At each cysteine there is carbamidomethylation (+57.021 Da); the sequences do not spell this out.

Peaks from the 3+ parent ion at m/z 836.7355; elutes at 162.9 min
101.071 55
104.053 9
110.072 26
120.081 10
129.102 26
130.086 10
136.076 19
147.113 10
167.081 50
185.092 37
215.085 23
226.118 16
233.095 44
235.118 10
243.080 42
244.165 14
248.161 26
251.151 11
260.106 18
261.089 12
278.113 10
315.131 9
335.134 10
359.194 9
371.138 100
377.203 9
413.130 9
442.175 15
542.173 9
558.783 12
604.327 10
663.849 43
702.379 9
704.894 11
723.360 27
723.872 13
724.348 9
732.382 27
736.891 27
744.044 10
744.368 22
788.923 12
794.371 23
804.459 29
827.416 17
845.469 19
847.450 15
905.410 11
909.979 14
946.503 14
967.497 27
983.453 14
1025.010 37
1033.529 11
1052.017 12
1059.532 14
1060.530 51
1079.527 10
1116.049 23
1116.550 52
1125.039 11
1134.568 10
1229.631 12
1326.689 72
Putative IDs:
  EMQADDELLHPLGPDDKNIETK 99%
Molecular formula: C106H170N28O40S
Precursor error: -0.1 ppm
Species: Homo sapiens
Observed mass: 2507.185 Da
Explained peaks: 147.113: y1, 248.161: y2, 377.203: y3, 604.327: y5, 847.450: y7, 1059.532: y9, 1116.550: y10, 558.783: y10²⁺, 1229.631: y11, 1326.689: y12, 663.849: y12²⁺, 732.382: y13²⁺, 788.923: y14²⁺, 845.469: y15²⁺, 909.979: y16²⁺, 967.497: y17²⁺, 1025.010: y18²⁺, 1060.530: y19²⁺, 261.089: b2, 129.102: y1-H2O, 130.086: y1-NH3, 359.194: y3-H2O, 723.872: y13-NH3²⁺, 1052.017: y19-NH3²⁺, 1116.049: y20-NH3²⁺, 243.080: b2-H2O, 371.138: b3-H2O, 442.175: b4-H2O, 233.095: a2, 235.118: internal-HP, 251.151: internal-LH, 260.106: internal-MQ, 315.131: internal-QAD, 101.071: imm(Q), 104.053: imm(M), 110.072: imm(H)

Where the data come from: The material is from Homo sapiens. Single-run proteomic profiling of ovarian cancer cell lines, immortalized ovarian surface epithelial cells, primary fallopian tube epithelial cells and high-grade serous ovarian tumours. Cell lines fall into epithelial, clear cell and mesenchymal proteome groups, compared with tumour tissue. Sample conditions: material: cell line; strain: PEO1. Proteins were subjected to digestion with trypsin. Which fragmentation method? HCD.